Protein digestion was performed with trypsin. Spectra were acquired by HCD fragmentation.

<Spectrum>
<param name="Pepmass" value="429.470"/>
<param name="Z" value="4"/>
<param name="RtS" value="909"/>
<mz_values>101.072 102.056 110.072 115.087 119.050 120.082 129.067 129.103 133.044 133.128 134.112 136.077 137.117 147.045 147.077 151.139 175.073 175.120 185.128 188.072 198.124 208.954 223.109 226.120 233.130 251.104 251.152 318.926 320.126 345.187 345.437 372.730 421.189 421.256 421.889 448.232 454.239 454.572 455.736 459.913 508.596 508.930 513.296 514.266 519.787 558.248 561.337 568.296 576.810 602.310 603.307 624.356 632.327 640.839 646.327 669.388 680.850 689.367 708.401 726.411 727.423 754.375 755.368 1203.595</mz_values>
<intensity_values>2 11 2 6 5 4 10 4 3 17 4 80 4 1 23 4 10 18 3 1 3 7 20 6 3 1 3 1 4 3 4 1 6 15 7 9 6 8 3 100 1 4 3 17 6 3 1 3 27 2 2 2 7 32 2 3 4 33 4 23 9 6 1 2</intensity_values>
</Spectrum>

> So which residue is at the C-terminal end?
Arginine (R)

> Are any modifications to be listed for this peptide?
None to report.

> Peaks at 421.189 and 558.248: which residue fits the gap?
Subtraction gives 137.059, which matches the residue mass of histidine (H) (137.059).

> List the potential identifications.
SSYPQNKRPVHMDR (0.99)

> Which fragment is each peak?
101.07 (imm Q); 110.07 (imm H); 136.08 (imm Y); 147.08 (a2); 175.07 (b2); 175.12 (y1); 198.12 (internal PQ-CO); 223.11 (internal SY-CO); 226.12 (internal PQ); 251.10 (internal SY); 320.13 (b3-H2O); 345.19 (y11 4+); 345.44 (y11 4+ isotope); 421.19 (y3); 455.74 (y7 2+); 459.91 (y11 3+); 514.27 (y12 3+); 519.79 (y8 2+); 558.25 (y4); 568.30 (y9-NH3 2+); 576.81 (y9 2+); 632.33 (y10-NH3 2+); 640.84 (y10 2+); 680.85 (y11-NH3 2+); 689.37 (y11 2+); 754.38 (y6)